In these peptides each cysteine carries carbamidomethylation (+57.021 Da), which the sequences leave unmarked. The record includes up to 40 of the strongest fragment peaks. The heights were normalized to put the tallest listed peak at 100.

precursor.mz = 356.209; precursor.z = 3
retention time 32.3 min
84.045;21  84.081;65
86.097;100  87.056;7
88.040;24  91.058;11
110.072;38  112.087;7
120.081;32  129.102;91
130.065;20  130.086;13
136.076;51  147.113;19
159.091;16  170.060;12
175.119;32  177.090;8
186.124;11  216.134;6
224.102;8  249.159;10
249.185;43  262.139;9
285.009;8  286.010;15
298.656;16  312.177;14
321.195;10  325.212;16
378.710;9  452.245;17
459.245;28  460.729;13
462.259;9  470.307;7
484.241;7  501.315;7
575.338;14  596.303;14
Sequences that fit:
1. LYSKLTVDK, favoured, 80%
Annotation: imm(L/I) (86.097); y1-H2O (129.102); imm(K-NH3) (84.081); imm(Y) (136.076); imm(D) (88.040); y1 (147.113); b8-NH3 2+ (452.245); y5 (575.338); y1-NH3 (130.086); a2 (249.159); y2 (262.139); y4 (462.259)

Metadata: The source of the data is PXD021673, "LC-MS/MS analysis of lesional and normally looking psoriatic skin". The sample is from Homo sapiens. Recorded for this sample: material: healthy skin; clinical group: healthy volunteer. Digestion: trypsin. MS2 spectra: HCD, acquired on Q Exactive.